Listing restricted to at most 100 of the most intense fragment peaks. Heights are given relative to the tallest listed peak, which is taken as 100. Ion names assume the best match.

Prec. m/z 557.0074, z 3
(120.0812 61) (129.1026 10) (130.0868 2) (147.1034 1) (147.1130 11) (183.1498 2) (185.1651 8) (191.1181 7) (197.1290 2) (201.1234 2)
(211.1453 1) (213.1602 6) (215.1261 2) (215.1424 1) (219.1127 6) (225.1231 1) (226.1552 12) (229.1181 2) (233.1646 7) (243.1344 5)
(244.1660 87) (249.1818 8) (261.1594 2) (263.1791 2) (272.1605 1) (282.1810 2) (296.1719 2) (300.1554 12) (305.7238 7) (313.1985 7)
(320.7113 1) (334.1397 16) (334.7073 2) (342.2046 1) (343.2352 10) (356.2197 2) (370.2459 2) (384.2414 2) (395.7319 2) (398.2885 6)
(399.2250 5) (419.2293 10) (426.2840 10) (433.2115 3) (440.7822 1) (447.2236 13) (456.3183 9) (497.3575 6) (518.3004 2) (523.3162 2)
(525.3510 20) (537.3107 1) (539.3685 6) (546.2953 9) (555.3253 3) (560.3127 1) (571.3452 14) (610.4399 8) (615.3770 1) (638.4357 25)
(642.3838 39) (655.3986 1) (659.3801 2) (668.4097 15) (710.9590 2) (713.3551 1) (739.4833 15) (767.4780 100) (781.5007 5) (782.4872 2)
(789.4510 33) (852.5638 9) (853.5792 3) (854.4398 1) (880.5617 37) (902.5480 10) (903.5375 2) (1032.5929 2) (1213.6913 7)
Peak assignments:
mz,ion
120.0812,immonium F
129.1026,a2
130.0868,y1-NH3
147.1130,y1
185.1651,internal-IV-CO
191.1181,internal-FA-CO
197.1290,internal-VP
201.1234,internal-DI-CO
213.1602,internal-IV
219.1127,internal-FA
225.1231,internal-LE-H2O
226.1552,y2-H2O
229.1181,internal-DI
233.1646,internal-LF-CO
243.1344,internal-LE
244.1660,y2
261.1594,internal-LF
263.1791,b5²⁺
296.1719,b3-NH3
300.1554,internal-ADI
313.1985,b3
334.1397,internal-FAD
342.2046,internal-VLE
343.2352,y3
356.2197,internal-LEL
384.2414,b7²⁺
398.2885,a4
399.2250,internal-ADIV
426.2840,b4
440.7822,b8²⁺
447.2236,internal-LFAD
456.3183,y4
497.3575,a5
525.3510,b5
571.3452,y5
610.4399,a6
638.4357,b6
642.3838,y6
739.4833,a7
767.4780,b7
789.4510,y7
852.5638,a8
880.5617,b8
1213.6913,b11
Putative peptide: VGRIVLELFADIVPK [0.99]
Monoisotopic mass: 1667.9974 Da
Bonds covered: 12 of 14
Taxon: Homo sapiens
Observed mass: 1668.000 Da
Order taken from the database: V1-R3

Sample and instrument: The sample comes from Homo sapiens. The protease used was trypsin. For these spectra the fragmentation method was HCD.